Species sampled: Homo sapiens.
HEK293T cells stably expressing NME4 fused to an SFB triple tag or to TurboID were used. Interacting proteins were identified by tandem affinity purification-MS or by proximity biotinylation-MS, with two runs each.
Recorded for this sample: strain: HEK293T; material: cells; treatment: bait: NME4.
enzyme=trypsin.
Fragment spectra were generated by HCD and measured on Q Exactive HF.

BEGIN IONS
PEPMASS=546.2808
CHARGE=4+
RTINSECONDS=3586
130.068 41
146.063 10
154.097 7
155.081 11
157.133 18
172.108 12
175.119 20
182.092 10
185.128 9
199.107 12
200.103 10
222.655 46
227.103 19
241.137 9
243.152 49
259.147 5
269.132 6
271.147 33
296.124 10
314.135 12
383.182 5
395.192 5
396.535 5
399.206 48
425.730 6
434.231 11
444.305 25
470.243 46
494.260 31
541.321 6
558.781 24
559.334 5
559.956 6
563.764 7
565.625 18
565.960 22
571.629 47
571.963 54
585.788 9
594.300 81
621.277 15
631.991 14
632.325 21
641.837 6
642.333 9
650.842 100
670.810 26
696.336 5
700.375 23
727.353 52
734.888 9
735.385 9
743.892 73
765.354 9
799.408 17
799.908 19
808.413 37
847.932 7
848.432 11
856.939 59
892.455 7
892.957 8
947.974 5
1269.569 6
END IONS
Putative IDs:
1. (+26)-MLQAPESVLAEHYQDLRR | likely, 80%
Fragment matches:
175.119  y1
444.305  y3
222.655  y3++
559.334  y4
425.730  y6++
494.260  y7++
558.781  y8++
594.300  y9++
396.535  y9+++
650.842  y10++
434.231  y10+++
700.375  y11++
743.892  y12++
808.413  y13++
856.939  y14++
571.629  y14+++
892.455  y15++
271.147  b2
399.206  b3
470.243  b4
696.336  b6
541.321  y4-H2O
585.788  y9-NH3++
641.837  y10-H2O++
642.333  y10-NH3++
734.888  y12-H2O++
735.385  y12-NH3++
799.408  y13-H2O++
799.908  y13-NH3++
847.932  y14-H2O++
848.432  y14-NH3++
947.974  y16-NH3++
765.354  b7-H2O
130.068  a1
243.152  a2
157.133  internal LA-CO
172.108  internal QA-CO
185.128  internal LA
199.107  internal PE-CO
200.103  internal QA
227.103  internal PE
296.124  internal PES-H2O
314.135  internal PES
571.963  y14+++ isotope
892.957  y15++ isotope